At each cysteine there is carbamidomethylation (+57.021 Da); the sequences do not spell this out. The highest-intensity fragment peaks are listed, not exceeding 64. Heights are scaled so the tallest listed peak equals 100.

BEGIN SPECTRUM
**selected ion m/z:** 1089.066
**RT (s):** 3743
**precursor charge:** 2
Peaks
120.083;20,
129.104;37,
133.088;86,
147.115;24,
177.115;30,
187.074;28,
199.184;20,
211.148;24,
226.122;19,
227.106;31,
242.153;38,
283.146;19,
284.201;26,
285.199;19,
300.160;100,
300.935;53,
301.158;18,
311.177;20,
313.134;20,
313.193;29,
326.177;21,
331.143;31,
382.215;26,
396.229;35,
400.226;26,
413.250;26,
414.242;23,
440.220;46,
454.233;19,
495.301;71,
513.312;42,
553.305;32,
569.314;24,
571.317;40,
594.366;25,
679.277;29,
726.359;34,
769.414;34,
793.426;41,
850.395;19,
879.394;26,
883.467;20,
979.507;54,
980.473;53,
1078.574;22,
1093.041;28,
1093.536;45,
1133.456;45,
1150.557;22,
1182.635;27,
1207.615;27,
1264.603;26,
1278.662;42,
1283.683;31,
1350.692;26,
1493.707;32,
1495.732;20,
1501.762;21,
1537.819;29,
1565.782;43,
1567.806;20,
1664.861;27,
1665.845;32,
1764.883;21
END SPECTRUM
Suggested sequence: LAGATVVDTAAEVWSAEM[+15.9949]VIK, probability 0.90
PTMs: oxidation on M18
Theoretical neutral mass: 2176.1086 Da
Bond coverage: 11 of 20
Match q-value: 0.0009
Stretches of unproven order: L1-G3, D8-A10, S15-I20
Peak labels: 129.104 (y1-H2O), 147.115 (y1), 242.153 (b3), 285.199 (a4), 300.160 (internal AEV), 301.158 (internal AGAT), 313.193 (b4), 396.229 (b5-H2O), 414.242 (b5), 495.301 (b6-H2O), 513.312 (b6), 594.366 (b7-H2O), 793.426 (y7), 979.507 (y8), 1078.574 (y9), 1207.615 (y10), 1278.662 (y11), 1565.782 (y14), 1664.861 (y15)

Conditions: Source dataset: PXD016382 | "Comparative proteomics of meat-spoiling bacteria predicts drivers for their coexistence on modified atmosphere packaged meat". Conditions of this sample: material: bacterial cells; medium: meat simulation medium; time: exponential growth phase. The proteins underwent trypsin digestion. Setup: Q Exactive HF-X, HCD.